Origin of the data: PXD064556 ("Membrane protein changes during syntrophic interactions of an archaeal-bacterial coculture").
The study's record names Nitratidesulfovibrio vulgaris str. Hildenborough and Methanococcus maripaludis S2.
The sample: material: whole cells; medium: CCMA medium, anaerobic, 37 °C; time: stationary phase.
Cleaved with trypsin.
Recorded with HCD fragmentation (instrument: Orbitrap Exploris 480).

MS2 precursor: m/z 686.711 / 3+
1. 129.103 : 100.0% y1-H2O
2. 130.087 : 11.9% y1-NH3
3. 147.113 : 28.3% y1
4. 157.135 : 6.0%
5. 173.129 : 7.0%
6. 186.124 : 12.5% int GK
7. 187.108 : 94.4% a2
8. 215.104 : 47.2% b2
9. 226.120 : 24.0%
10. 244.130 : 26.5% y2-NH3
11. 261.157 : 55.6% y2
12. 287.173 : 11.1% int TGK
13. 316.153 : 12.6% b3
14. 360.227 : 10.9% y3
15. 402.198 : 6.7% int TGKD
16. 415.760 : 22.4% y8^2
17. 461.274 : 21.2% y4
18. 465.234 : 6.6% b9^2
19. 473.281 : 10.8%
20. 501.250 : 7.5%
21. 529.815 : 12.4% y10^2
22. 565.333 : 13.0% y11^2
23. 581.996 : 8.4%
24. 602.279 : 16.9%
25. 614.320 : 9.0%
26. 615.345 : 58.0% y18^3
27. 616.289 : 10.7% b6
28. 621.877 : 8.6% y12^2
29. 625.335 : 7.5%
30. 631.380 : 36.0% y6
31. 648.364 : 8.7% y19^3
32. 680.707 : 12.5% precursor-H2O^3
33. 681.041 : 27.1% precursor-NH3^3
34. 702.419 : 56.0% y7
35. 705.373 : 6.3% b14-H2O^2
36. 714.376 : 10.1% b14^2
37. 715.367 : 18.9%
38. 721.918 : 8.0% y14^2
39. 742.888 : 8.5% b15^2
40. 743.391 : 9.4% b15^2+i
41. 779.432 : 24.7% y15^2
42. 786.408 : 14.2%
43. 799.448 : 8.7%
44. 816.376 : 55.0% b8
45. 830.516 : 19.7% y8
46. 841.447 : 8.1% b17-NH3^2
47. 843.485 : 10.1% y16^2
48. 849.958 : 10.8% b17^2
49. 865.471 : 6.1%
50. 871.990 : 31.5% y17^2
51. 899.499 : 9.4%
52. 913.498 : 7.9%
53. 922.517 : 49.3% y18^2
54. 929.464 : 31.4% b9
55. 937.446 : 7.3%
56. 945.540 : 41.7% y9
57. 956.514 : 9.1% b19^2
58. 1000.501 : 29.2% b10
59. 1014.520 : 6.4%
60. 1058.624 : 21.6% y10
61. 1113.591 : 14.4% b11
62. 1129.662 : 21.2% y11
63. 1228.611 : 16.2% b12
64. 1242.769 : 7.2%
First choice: DVTGKDAEIALDKAGITVNK, probability 0.99
Bond coverage: 18 of 19
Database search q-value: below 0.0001
Protein: Serine hydroxymethyltransferase (glyA, Q72CT0)
Measured neutral mass: 2057.111 Da
Order not fixed by the main ion series: A7-E8